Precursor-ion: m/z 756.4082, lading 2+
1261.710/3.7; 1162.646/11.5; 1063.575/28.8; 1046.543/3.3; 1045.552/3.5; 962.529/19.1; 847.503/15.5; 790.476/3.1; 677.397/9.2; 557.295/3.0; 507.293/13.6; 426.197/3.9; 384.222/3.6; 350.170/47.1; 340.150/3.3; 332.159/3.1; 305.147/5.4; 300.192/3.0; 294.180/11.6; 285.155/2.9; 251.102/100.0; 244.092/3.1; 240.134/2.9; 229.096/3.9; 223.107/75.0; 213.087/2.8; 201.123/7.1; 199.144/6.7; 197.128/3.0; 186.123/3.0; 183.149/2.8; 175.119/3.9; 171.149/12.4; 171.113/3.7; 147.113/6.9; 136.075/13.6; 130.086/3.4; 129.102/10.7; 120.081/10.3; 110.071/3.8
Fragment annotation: 147.113 y1 | 294.180 y2 | 507.293 y4 | 677.397 y6 | 790.476 y7 | 847.503 y8 | 962.529 y9 | 1063.575 y10 | 1162.646 y11 | 1261.710 y12 | 251.102 b2 | 350.170 b3 | 129.102 y1-H2O | 130.086 y1-NH3 | 1046.543 y10-NH3 | 332.159 b3-H2O | 223.107 a2 | 171.113 internal GL | 171.149 internal VV-CO | 199.144 internal VV | 201.123 internal VT | 285.155 internal GIN | 300.192 internal VVT | 384.222 internal GINV | 120.081 immonium F | 136.075 immonium Y
Suggested sequence: SYVVTN(+0.98)GLGINVFK
Estimated probability: 0.99
Modifications: deamidation on N6 | Elemental formula: C70H110N16O21 | Calculated mass: 1510.8031 Da | Explained intensity: 90% | Protein: Nicotinamide phosphoribosyltransferase (NAMPT, P43490) | Observed mass: 1510.802 Da

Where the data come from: The material is from Homo sapiens. Sample details: run type: fraction series; strain: MHCC97H; material: cells; health: hepatocellular carcinoma; method: Q Exactive, data-dependent LC-MS/MS. Fragmentation mode: HCD.